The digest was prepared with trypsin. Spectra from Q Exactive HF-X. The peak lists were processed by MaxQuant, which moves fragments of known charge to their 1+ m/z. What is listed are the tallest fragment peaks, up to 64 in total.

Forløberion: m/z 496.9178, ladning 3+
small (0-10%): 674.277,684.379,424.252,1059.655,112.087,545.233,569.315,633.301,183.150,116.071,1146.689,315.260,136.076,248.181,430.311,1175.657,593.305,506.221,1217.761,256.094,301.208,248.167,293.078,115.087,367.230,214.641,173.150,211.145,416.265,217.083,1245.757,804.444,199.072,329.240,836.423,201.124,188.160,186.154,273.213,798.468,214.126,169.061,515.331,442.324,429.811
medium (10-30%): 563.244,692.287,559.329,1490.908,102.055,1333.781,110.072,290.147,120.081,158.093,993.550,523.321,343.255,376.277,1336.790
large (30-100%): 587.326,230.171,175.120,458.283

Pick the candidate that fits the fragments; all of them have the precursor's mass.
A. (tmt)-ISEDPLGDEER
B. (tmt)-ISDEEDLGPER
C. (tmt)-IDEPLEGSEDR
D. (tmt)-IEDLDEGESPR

C: (tmt)-IDEPLEGSEDR. Matched b and y ion counts: 3 for A, 2 for B, 9 for C and 3 for D.

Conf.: firm, 99%
Fragment annotation:
y1	175.120
y2	290.147
y4	506.221
y5	563.244
y6	692.287
b1	343.255
b2	458.283
b3	587.326
b4	684.379
y1-NH3	158.093
y5-H2O	545.233
y6-H2O	674.277
b3-H2O	569.315
a1	315.260
a3	559.329
internal PL-CO	183.150
internal SE-H2O	199.072
internal PL	211.145
internal SE	217.083
immonium E	102.055
immonium R-NH3	112.087
cleaved tag	230.171